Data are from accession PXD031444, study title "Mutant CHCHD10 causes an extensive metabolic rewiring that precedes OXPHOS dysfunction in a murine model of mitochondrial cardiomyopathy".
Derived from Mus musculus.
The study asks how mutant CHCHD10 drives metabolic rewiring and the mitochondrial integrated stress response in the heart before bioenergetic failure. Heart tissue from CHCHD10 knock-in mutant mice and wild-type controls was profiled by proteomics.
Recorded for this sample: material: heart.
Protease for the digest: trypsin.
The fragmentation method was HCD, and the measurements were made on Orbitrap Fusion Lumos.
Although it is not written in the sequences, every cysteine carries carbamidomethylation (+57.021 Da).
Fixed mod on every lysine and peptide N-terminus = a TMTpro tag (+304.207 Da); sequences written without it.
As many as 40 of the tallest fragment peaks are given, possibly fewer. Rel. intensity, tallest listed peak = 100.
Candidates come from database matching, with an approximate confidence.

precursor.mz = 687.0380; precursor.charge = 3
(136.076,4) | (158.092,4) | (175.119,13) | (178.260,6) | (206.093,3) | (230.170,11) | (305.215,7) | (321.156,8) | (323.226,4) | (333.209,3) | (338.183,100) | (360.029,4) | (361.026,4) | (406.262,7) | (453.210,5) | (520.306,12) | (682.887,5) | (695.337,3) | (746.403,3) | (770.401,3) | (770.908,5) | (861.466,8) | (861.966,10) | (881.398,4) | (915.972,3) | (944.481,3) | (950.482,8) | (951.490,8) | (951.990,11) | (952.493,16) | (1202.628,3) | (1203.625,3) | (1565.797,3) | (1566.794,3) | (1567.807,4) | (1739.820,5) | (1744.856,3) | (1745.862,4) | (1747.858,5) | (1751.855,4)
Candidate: TNPEKGEIEDYR (0.99)
Calculated mass: 2058.0879 Da; Intensity explained: 61%; Bonds covered: 8 of 11; Protein: Polyribonucleotide nucleotidyltransferase 1, mitochondrial (Pnpt1, Q8K1R3); Protein positions: 517-528; Neutral mass: 2058.092 Da
What each peak is:
* 136.076 = immonium Y
* 158.092 = y1-NH3
* 175.119 = y1
* 305.215 = intact tag
* 321.156 = y2-NH3
* 338.183 = y2
* 406.262 = b1
* 453.210 = y3
* 520.306 = b2
* 682.887 = b7 2+
* 695.337 = y5
* 746.403 = b4
* 770.401 = y10 2+
* 861.466 = b10 2+
* 861.966 = b10 2+ isotope
* 881.398 = y7